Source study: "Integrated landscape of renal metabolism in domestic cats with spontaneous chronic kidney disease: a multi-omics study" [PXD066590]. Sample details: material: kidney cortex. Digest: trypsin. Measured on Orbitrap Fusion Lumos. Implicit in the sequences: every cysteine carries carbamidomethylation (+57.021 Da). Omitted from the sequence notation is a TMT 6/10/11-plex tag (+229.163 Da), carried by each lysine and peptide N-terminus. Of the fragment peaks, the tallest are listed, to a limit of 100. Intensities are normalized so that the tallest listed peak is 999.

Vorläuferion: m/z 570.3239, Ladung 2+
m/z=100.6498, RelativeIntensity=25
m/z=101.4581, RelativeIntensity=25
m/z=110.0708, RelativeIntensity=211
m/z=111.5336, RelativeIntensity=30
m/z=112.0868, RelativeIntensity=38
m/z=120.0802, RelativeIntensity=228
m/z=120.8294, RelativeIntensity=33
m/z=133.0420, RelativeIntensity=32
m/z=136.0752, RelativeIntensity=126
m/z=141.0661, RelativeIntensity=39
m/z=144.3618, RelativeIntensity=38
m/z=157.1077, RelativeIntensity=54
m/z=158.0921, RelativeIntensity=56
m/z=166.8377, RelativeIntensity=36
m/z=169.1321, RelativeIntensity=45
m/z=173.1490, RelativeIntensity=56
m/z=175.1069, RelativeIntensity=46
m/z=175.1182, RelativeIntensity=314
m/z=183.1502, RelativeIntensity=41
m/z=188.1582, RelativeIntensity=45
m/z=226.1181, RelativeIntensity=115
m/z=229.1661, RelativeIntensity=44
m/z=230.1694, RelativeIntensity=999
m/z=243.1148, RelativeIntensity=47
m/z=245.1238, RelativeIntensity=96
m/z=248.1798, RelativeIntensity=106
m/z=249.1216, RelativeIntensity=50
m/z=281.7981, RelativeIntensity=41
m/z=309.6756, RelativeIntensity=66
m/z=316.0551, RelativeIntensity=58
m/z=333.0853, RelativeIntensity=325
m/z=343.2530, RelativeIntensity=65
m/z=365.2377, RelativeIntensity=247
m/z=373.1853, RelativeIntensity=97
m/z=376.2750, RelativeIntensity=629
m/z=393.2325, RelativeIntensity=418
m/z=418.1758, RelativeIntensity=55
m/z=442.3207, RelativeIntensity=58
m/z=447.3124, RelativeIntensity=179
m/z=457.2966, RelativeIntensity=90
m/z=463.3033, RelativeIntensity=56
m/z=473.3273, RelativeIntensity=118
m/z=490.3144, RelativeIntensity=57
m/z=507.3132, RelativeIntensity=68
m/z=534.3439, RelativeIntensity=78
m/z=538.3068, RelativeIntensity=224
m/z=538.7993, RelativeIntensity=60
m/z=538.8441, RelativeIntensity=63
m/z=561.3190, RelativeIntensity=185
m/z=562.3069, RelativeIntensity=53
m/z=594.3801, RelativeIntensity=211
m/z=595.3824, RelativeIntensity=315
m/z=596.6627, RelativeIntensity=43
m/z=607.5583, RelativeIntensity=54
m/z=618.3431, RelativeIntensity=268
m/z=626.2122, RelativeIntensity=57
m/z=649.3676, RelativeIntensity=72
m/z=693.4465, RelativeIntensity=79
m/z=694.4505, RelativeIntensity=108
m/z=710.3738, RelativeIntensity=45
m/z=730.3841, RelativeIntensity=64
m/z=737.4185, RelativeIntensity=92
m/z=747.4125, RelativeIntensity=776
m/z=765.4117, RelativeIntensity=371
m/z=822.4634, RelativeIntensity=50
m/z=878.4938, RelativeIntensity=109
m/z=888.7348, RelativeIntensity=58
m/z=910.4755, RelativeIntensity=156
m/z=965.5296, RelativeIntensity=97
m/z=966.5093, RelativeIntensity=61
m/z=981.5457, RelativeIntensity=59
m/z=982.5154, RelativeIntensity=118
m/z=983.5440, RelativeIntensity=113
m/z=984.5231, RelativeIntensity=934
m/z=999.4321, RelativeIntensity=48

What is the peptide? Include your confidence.
YPQFISR
ID confidence: highly likely
Alternative assignments: none

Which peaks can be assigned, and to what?
112.0868 is imm(R-NH3) | 120.0802 is imm(F) | 136.0752 is imm(Y) | 157.1077 is y1-H2O | 158.0921 is y1-NH3 | 175.1182 is y1 | 230.1694 is whole tag | 245.1238 is y2-NH3 | 365.2377 is a1 | 373.1853 is int PQF | 393.2325 is b1 | 561.3190 is precursor-H2O++ | 618.3431 is b3 | 730.3841 is y6-NH3 | 737.4185 is a4 | 747.4125 is y6 | 765.4117 is b4 | 878.4938 is b5 | 965.5296 is b6

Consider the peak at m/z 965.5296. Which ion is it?
The ion b6 gives the peak at m/z 965.5296; it corresponds to the first 6 residues (YPQFIS), charge 1+.

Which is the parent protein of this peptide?
4-aminobutyrate aminotransferase, mitochondrial (ABAT, A0ABI7WPM3), residues 426 to 432.

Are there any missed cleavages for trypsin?
Count: 0.

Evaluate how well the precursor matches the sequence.
The calculated m/z equals 570.3242; accordingly, the error equals -0.5 ppm.